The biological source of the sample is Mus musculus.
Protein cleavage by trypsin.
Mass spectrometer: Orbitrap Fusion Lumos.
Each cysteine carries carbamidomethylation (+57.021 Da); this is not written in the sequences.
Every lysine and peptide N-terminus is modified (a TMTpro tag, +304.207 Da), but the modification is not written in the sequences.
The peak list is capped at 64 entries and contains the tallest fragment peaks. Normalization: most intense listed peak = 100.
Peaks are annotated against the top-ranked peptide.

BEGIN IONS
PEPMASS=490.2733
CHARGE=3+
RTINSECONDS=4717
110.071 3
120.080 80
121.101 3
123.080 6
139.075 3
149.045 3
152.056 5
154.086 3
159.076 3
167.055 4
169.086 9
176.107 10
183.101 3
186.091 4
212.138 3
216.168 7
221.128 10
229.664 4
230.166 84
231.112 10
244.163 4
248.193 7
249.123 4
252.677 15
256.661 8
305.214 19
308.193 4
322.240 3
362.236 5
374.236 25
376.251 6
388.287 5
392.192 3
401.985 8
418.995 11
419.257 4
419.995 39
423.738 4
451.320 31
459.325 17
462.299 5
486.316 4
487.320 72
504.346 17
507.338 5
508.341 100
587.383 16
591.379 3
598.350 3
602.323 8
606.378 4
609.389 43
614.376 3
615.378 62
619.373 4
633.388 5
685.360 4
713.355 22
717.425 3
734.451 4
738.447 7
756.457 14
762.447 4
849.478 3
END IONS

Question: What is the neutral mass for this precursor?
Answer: A neutral mass of 1467.798 Da follows from (m/z − 1.00728) × 3.

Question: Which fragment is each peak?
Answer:
mz,ion
451.320,y1
508.341,y2
609.389,y3
756.457,y4
713.355,b3
591.379,y3-18
738.447,y4-18
487.320,b2-98
615.378,b3-98
762.447,b4-98
685.360,a3
159.076,internal-TG
221.128,internal-FT-28
231.112,internal-FT-18
249.123,internal-FT
120.080,imm F
305.214,intact tag

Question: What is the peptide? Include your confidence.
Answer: S(ph)LQFTGK (prob. 0.99)

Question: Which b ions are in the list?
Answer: b3.

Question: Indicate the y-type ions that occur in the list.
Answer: y1, y2, y3 and y4.

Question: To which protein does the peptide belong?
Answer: SUN domain-containing ossification factor (Suco, Q8C341), residues 1077 to 1083.

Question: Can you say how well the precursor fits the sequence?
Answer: A theoretical m/z of 490.2734 puts the error at -0.2 ppm.